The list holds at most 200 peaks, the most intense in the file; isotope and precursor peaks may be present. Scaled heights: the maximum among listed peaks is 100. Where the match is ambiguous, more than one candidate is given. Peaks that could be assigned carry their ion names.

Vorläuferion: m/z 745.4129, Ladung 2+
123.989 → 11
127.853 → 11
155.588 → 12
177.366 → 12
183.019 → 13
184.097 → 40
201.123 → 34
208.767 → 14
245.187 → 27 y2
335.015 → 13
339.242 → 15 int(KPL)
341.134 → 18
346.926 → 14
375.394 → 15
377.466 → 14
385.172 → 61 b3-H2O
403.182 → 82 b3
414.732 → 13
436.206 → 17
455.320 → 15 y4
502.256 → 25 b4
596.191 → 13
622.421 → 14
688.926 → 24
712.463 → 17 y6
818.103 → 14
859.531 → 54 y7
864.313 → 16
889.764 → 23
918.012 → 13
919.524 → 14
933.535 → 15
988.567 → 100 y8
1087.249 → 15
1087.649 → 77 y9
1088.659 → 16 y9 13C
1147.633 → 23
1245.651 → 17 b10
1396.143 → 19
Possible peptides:
#1 SSK(+100.02)VEFEKPLLL 90%
Modifications: succinylation on K3; Matched intensity: 53%; Bond coverage: 6 of 11; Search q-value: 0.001; Protein: Heat shock protein 60, mitochondrial (HSP60, P19882); Species: Saccharomyces cerevisiae; Observed mass: 1488.811 Da; Specificity: one end was not made by the enzyme; Order taken from the database: S1-K3, E7-K8, P9-L10

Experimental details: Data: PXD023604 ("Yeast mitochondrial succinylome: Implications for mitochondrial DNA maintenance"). The sample originates from Saccharomyces cerevisiae. Recorded for this sample: material: mitochondria (mitoplasts); genotype: wild type; extract: anti-succinyllysine enrichment. Digestion was done with trypsin. These are HCD spectra acquired on LTQ Orbitrap Elite.